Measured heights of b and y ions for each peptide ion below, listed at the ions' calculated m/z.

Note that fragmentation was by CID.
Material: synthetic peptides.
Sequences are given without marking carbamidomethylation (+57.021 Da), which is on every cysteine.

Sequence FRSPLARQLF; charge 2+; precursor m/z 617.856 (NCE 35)
279.170:3.0 <y2>,
304.177:20.0 <b2>,
336.695:1.0 <b6(2+)>,
374.229:3.0 <y6(2+)>,
391.209:11.0 <b3>,
414.746:35.0 <b7(2+)>,
422.756:5.0 <y7(2+)>,
466.272:1.0 <y8(2+)>,
478.775:26.0 <b8(2+)>,
488.262:9.0 <b4>,
535.317:44.0 <b9(2+)>,
544.322:100.0 <y9(2+)>,
563.330:5.0 <y4>,
601.346:20.0 <b5>,
634.367:9.0 <y5>,
672.383:13.0 <b6>,
747.451:4.0 <y6>,
828.484:6.0 <b7>,
844.504:45.0 <y7>,
931.536:57.0 <y8>

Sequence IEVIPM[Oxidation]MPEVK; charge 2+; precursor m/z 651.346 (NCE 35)
243.134:16.0 <b2>,
342.202:31.0 <b3>,
424.206:8.0 <y7(2+)>,
455.286:25.0 <b4>,
472.277:5.0 <y4>,
480.748:1.0 <y8(2+)>,
530.282:3.0 <y9(2+)>,
594.804:1.0 <y10(2+)>,
603.317:1.0 <y5>,
830.415:5.0 <b7>,
847.405:100.0 <y7>,
960.489:13.0 <y8>,
1056.510:1.0 <b9>,
1059.558:17.0 <y9>,
1155.579:4.0 <b10>

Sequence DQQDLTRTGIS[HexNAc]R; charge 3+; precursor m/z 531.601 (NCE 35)
175.119:1.0 <y1>,
244.093:24.0 <b2>,
372.151:6.0 <b3>,
429.209:18.0 <b7(2+)>,
446.746:17.0 <y6(2+)>,
465.230:8.0 <y2>,
479.733:6.0 <b8(2+)>,
487.178:6.0 <b4>,
497.270:29.0 <y7(2+)>,
508.244:7.0 <b9(2+)>,
553.812:14.0 <y8(2+)>,
564.786:2.0 <b10(2+)>,
600.262:8.0 <b5>,
611.325:44.0 <y9(2+)>,
675.355:100.0 <y10(2+)>,
701.310:4.0 <b6>,
736.384:8.0 <y5>,
958.459:3.0 <b8>,
1128.564:1.0 <b10>

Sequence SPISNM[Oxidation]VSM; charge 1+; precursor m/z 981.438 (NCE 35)
298.176:1.0 <b3>,
385.208:2.0 <b4>,
483.194:6.0 <y4>,
499.251:4.0 <b5>,
597.237:6.0 <y5>,
646.286:33.0 <b6>,
684.269:14.0 <y6>,
745.355:100.0 <b7>,
797.353:16.0 <y7>,
832.387:25.0 <b8>,
894.406:3.0 <y8>

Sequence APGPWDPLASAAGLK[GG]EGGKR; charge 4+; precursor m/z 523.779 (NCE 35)
343.865:4.0 <y9(3+)>,
367.544:5.0 <y10(3+)>,
394.722:5.0 <y6(2+)>,
396.555:26.0 <y11(3+)>,
420.234:22.0 <y12(3+)>,
451.264:9.0 <y7(2+)>,
479.775:51.0 <y8(2+)>,
490.279:13.0 <y14(3+)>,
509.251:7.0 <b5>,
515.294:75.0 <y9(2+)>,
550.812:29.0 <y10(2+)>,
594.328:53.0 <y11(2+)>,
622.999:2.0 <y17(3+)>,
624.278:14.0 <b6>,
629.847:100.0 <y12(2+)>,
642.006:8.0 <y18(3+)>,
686.389:3.0 <y13(2+)>,
721.330:23.0 <b7>,
734.915:2.0 <y14(2+)>,
834.414:22.0 <b8>,
905.452:9.0 <b9>,
992.484:2.0 <b10>

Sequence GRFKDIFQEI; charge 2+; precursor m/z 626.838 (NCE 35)
214.130:2.0 <b2>,
261.145:6.0 <y2>,
359.206:3.0 <b6(2+)>,
361.198:3.0 <b3>,
389.203:14.0 <y3>,
432.740:6.0 <b7(2+)>,
489.293:21.0 <b4>,
496.769:41.0 <b8(2+)>,
520.277:2.0 <y8(2+)>,
536.271:10.0 <y4>,
561.291:100.0 <b9(2+)>,
598.327:3.0 <y9(2+)>,
604.320:89.0 <b5>,
649.356:11.0 <y5>,
717.404:39.0 <b6>,
764.383:1.0 <y6>,
864.473:45.0 <b7>,
892.477:2.0 <y7>,
992.531:32.0 <b8>,
1039.546:5.0 <y8>,
1121.574:2.0 <b9>

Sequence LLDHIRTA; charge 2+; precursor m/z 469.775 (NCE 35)
191.103:2.0 <y2>,
227.175:8.0 <b2>,
299.177:26.0 <y5(2+)>,
342.202:7.0 <b3>,
347.204:23.0 <y3>,
356.690:56.0 <y6(2+)>,
374.727:10.0 <b6(2+)>,
413.233:47.0 <y7(2+)>,
425.251:32.0 <b7(2+)>,
460.288:100.0 <y4>,
479.261:5.0 <b4>,
592.345:10.0 <b5>,
597.347:22.0 <y5>,
712.374:44.0 <y6>,
748.446:4.0 <b6>,
825.458:26.0 <y7>

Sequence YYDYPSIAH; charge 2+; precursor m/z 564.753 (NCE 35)
227.114:2.0 <y2>,
327.134:30.0 <b2>,
340.198:1.0 <y3>,
427.230:3.0 <y4>,
442.161:37.0 <b3>,
483.222:3.0 <y8(2+)>,
524.283:67.0 <y5>,
605.224:21.0 <b4>,
687.346:25.0 <y6>,
702.277:2.0 <b5>,
802.373:100.0 <y7>,
902.393:1.0 <b7>,
965.436:4.0 <y8>,
973.430:5.0 <b8>